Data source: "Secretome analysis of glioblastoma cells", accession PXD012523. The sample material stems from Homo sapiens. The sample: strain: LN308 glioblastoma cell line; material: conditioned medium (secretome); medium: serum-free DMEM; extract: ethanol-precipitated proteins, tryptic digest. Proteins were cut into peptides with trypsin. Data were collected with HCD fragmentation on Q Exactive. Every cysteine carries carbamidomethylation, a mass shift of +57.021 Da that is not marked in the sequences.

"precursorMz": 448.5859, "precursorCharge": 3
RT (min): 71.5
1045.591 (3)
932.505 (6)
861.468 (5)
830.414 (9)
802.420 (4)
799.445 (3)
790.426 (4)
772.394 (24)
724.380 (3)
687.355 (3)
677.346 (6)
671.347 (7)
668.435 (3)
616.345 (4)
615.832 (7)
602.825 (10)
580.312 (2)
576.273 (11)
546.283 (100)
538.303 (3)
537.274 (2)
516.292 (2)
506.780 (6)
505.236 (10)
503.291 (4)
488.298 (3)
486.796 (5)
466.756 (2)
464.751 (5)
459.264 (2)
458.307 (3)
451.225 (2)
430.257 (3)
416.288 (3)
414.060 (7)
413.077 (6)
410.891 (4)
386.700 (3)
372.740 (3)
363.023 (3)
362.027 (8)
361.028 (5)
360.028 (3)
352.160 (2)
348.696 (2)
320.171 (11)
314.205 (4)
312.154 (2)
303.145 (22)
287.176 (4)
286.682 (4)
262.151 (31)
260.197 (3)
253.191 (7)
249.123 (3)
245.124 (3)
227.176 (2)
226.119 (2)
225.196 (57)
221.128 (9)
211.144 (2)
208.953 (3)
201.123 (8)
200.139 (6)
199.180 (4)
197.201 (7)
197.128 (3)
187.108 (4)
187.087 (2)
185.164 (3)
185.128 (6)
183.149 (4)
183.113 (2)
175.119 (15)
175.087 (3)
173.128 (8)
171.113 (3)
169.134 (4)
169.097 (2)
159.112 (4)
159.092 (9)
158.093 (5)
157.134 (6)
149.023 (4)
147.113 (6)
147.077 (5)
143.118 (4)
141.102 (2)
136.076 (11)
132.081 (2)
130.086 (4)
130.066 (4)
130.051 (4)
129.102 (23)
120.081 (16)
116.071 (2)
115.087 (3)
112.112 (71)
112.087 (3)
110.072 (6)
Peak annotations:
175.119  y1 +R
262.151  y2 +S
505.236  y5 +GGE
576.273  y6 +A
772.394  y8 +PV
386.700  y8++
464.751  y9++ +R
546.283  y10++ +Y
602.825  y11++ +I
253.191  b2 +(+26.02)-II
286.682  b4++ +YR
158.093  y1-NH3
245.124  y2-NH3
537.274  y10-H2O++
112.112  a1
225.196  a2
143.118  internal-VA-CO
169.134  internal-PV-CO
171.113  internal-VA
197.128  internal-PV
320.171  internal-YR
516.292  internal-YRPV
112.087  R-NH3 immonium
136.076  Y immonium
Candidate sequences:
1) (+26.02)-IIYRPVAGGESR, probability 0.85
2) another sequence or form, probability 0.15
Error: +0.1 ppm; Intensity explained: 52%; Backbone bonds with an ion: 8 of 11; Protein: Collagen alpha-1(XII) chain (COL12A1, Q99715); Position in protein: 755-766; Species: Homo sapiens; Order not fixed by the main ion series: P5-V6, G8-E10